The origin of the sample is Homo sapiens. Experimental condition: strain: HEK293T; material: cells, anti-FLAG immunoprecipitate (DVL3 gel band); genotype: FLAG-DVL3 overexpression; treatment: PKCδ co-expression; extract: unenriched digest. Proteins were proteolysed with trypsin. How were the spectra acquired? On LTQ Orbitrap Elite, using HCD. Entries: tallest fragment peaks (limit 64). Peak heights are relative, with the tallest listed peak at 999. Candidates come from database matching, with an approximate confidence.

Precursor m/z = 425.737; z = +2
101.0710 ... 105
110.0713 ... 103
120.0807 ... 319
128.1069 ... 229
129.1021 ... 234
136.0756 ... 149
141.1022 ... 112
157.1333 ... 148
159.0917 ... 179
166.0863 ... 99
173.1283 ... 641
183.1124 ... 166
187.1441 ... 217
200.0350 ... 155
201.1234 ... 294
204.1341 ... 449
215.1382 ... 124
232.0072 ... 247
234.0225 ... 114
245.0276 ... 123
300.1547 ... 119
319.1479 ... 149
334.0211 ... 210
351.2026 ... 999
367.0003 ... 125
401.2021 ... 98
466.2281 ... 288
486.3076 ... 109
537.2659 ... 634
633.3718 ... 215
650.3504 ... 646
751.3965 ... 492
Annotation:
* 204.1341 = y(2) +KG
* 351.2026 = y(3) +F
* 466.2281 = y(4) +D
* 537.2659 = y(5) +A
* 650.3504 = y(6) +L
* 751.3965 = y(7) +T
* 201.1234 = b(2) +VT
* 183.1124 = b(2)-H2O
* 173.1283 = a(2)
* 187.1441 = internal TL-CO
* 215.1382 = internal TL
* 300.1547 = internal LAD
* 401.2021 = internal TLAD
* 120.0807 = imm F
Peptide call: VTLADFKG
Est. probability: 99%
PTMs: none
Calculated mass: 849.4596 Da
Bond coverage: 6 of 7
Organism: Homo sapiens
Measured neutral mass: 849.459 Da